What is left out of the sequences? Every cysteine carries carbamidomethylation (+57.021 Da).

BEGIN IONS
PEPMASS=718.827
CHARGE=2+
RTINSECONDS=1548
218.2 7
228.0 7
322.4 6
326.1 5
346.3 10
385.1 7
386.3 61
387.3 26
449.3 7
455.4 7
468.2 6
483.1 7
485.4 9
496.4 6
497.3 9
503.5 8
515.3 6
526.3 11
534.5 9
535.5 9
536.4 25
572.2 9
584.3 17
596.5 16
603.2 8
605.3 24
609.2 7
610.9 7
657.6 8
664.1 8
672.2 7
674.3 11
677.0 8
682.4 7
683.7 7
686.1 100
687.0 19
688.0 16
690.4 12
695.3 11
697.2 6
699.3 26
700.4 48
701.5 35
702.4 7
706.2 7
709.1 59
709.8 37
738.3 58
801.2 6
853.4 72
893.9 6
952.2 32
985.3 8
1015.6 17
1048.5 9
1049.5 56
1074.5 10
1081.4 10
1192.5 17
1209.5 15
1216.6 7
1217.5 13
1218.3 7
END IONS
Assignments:
m/z 526.3: y4
m/z 738.3: y6 +PD
m/z 853.4: y7 +D
m/z 952.2: y8 +V
m/z 1081.4: y9 +E
m/z 1209.5: y10 +Q
m/z 605.3: y10 2+
m/z 228.0: b2 +VQ
m/z 485.4: b4 +QE
m/z 584.3: b5 +V
m/z 699.3: b6 +D
m/z 1192.5: y10-NH3
m/z 468.2: b4-NH3
Candidates: {"VQQEVDPDGM[+15.9949]FR": "near certain"}
Molecular formula: C60H93N17O22S
Calculated monoisotopic mass: 1435.6402 Da
Backbone bonds with an ion: 6 of 11
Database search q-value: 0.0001
Precursor neutral mass: 1435.639 Da

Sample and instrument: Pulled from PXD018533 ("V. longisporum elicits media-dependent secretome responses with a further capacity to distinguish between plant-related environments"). The specimen is from Verticillium longisporum. Digestion: trypsin. For these measurements the instrument was LTQ Orbitrap Velos and fragmentation was done by CID. Fragment tolerance: 0.5 m/z.